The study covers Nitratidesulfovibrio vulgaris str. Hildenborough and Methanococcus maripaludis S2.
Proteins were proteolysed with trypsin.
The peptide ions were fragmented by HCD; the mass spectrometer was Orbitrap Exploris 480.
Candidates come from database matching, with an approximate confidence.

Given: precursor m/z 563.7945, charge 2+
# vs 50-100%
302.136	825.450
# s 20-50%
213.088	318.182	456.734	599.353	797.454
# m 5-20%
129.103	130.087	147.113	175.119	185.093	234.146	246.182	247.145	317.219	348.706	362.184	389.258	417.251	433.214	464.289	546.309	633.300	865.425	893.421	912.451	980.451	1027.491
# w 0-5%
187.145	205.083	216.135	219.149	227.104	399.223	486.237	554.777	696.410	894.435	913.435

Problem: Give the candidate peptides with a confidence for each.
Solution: TIRVEPEPDA
How sure: 99%
Competing matches: n/a

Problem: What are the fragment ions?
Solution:
internal PD-CO 185.093
a2 187.145
y2 205.083
internal PD 213.088
internal EP 227.104
y3 302.136
b6++ 348.706
b5 599.353
b6 696.410
a7 797.454
b7 825.450
y8-H2O 894.435
y8 912.451
Probable co-eluting peptide: VDDRFPYSK (2+), giving y1 147.113, y2 234.146, b5 633.300, b7 893.421, b8 980.451, y8 1027.491